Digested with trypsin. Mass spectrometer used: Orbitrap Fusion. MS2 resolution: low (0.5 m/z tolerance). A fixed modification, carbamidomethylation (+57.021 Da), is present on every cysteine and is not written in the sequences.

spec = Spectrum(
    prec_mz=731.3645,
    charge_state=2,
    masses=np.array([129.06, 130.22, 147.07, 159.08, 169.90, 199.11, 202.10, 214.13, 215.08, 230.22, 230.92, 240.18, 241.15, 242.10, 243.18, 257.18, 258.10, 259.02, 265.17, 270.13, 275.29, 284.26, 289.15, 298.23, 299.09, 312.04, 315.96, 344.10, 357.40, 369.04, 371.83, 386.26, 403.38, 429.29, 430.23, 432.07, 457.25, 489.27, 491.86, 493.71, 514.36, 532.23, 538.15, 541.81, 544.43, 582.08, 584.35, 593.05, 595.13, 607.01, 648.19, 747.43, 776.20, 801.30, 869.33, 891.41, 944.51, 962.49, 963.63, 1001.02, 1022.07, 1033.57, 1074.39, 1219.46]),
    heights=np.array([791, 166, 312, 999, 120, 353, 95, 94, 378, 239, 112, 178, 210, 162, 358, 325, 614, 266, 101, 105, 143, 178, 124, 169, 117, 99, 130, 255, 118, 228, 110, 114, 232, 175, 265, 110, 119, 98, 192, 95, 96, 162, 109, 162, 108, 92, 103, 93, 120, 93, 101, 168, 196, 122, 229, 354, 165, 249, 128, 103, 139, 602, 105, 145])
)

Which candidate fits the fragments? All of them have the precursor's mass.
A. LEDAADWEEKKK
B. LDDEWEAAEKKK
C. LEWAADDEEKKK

C, namely LEWAADDEEKKK. The matched b and y ions number 10 for A, 5 for B and 12 for C.

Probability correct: 99%
Matched peaks: 159.08 (imm(W)), 129.06 (y1-H2O), 1033.57 (y9), 215.08 (a2), 243.18 (b2), 891.41 (y7), 257.18 (y2-H2O), 147.07 (y1), 962.49 (y8), 403.38 (y3), 429.29 (b3), 944.51 (y8-H2O), 532.23 (y4), 1219.46 (y10), 275.29 (y2), 963.63 (y8 isotope), 801.30 (b7), 386.26 (y3-NH3), 514.36 (y4-H2O)